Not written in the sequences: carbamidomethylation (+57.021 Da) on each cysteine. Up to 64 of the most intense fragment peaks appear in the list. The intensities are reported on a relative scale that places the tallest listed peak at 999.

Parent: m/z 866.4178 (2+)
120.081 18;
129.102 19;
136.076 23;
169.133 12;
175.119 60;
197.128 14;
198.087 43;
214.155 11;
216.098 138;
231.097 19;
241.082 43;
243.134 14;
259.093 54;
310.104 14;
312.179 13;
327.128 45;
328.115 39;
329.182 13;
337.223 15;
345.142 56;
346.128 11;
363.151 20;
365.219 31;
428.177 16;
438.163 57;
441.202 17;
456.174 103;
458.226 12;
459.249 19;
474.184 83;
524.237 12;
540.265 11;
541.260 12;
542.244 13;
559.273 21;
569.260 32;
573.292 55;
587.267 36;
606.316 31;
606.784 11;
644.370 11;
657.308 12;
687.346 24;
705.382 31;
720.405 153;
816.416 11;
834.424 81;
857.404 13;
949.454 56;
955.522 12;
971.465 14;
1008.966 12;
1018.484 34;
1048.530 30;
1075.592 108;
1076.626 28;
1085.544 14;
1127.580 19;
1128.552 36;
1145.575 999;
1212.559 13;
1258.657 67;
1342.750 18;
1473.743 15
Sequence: EESQIPVDEVFFHR
Est. probability: 99%
Not ruled out: none
Chemical formula: C78H114N20O25
Error: -3.1 ppm
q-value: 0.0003
Protein: CCAAT/enhancer-binding protein zeta (CEBPZ, Q03701)
Species: Homo sapiens
Observed mass: 1730.821 Da
Assigned peaks:
120.081 18 imm(F);
129.102 19 n/a;
136.076 23 n/a;
169.133 12 int PV-CO;
175.119 60 y1;
197.128 14 int PV;
198.087 43 int SQ-H2O;
214.155 11 n/a;
216.098 138 int SQ;
231.097 19 a2;
241.082 43 b2-H2O;
243.134 14 n/a;
259.093 54 b2;
310.104 14 n/a;
312.179 13 y2;
327.128 45 int ESQ-H2O;
328.115 39 b3-H2O;
329.182 13 int SQI;
337.223 15 n/a;
345.142 56 int ESQ;
346.128 11 b3;
363.151 20 n/a;
365.219 31 n/a;
428.177 16 n/a;
438.163 57 n/a;
441.202 17 int PVDE;
456.174 103 b4-H2O;
458.226 12 int ESQI;
459.249 19 y3;
474.184 83 b4;
524.237 12 n/a;
540.265 11 int PVDEV;
541.260 12 n/a;
542.244 13 n/a;
559.273 21 a5;
569.260 32 b5-H2O;
573.292 55 y9 2+;
587.267 36 b5;
606.316 31 y4;
606.784 11 n/a;
644.370 11 n/a;
657.308 12 n/a;
687.346 24 n/a;
705.382 31 y5;
720.405 153 n/a;
816.416 11 y6-H2O;
834.424 81 y6;
857.404 13 n/a;
949.454 56 y7;
955.522 12 n/a;
971.465 14 n/a;
1008.966 12 n/a;
1018.484 34 n/a;
1048.530 30 y8;
1075.592 108 n/a;
1076.626 28 n/a;
1085.544 14 n/a;
1127.580 19 n/a;
1128.552 36 y9-NH3;
1145.575 999 y9;
1212.559 13 n/a;
1258.657 67 y10;
1342.750 18 n/a;
1473.743 15 y12

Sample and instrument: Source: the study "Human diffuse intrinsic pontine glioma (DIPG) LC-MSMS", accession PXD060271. Sample species: Homo sapiens. Sample conditions: material: cells; extract: anti-Flag immunoprecipitation. Enzyme used for proteolysis: trypsin. Instrument = Q Exactive HF; fragmentation = HCD.